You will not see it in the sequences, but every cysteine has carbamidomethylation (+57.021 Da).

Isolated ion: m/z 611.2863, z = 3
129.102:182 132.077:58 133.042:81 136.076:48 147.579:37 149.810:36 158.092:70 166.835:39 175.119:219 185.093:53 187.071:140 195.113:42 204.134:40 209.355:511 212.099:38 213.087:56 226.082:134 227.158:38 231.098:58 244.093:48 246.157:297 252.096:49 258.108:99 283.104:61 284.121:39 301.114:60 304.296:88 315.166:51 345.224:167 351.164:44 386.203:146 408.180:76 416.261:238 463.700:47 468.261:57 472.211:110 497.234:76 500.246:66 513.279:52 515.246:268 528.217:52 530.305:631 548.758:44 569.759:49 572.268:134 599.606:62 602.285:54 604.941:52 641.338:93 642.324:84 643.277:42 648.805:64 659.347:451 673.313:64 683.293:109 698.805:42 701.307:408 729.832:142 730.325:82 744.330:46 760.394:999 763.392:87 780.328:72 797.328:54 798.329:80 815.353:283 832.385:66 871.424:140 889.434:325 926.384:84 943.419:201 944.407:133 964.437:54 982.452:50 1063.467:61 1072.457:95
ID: KGEAEGENQETENAVAR
Est. probability: 99%
Error: +1.5 ppm | Source protein: Uncharacterized protein (TGGT1_287180, S7UN97) | Protein positions: 1236-1252 | Protein's organism: Toxoplasma gondii | Stretches of unproven order: K1-E3
Peak identities:
y7 760.39
y5 530.31
y6 659.35
b7 701.31
y8 889.43
y2 246.16
b8 815.35
b5 515.25
y4 416.26
y1 175.12
b9 943.42
y3 345.22
b4 386.20
internal-GE 187.07
y8-H2O 871.42
b6 572.27
internal-EN-H2O 226.08
b9++ 472.21
b7-H2O 683.29
internal-QE 258.11
b10 1072.46
y6-H2O 641.34
b9-NH3 926.38
y6-NH3 642.32
b8-NH3 798.33
b5-H2O 497.23
b8++ 408.18
y1-NH3 158.09
y9-H2O++ 500.25
a7 673.31
internal-GEN-H2O 283.10
internal-GEN 301.11
internal-ET 231.10
internal-ET-H2O 213.09
b4-NH3++ 185.09
b10-NH3++ 528.22
y5-NH3 513.28
b3 315.17
internal-EN 244.09
b9-NH3++ 463.70

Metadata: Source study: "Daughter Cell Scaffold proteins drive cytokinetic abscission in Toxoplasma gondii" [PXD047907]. Sample source (organism): Toxoplasma gondii GT1. Conditions of this sample: material: tachyzoites. Cleaved with trypsin. The instrument in this experiment was Q Exactive.